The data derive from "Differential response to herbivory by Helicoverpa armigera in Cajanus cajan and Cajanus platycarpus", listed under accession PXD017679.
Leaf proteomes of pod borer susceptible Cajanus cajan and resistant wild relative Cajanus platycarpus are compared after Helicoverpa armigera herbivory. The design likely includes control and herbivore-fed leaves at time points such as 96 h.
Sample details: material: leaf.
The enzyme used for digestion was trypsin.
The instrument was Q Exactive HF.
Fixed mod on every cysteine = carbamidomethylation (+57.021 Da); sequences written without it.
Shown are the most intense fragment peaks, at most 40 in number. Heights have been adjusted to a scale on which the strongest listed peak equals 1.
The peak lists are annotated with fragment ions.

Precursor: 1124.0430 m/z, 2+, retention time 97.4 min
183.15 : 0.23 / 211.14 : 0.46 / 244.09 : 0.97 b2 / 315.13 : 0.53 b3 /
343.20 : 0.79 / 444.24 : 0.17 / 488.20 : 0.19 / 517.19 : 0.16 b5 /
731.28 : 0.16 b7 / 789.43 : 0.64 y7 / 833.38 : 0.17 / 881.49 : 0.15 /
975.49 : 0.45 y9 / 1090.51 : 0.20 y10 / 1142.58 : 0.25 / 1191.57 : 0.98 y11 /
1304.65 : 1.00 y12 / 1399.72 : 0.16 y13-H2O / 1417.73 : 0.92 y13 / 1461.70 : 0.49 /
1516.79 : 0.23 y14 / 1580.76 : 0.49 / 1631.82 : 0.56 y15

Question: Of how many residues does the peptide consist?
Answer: 21 amino acid residues.

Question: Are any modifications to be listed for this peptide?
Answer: No.

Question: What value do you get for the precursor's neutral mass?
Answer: 2246.071 Da; that is (m/z − 1.00728) times 2.

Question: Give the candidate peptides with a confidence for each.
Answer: DQASDVDVLLTDADGTFHSIK
Est. probability: 99%

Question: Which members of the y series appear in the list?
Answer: y7, y9, y10, y11, y12, y13, y14 and y15.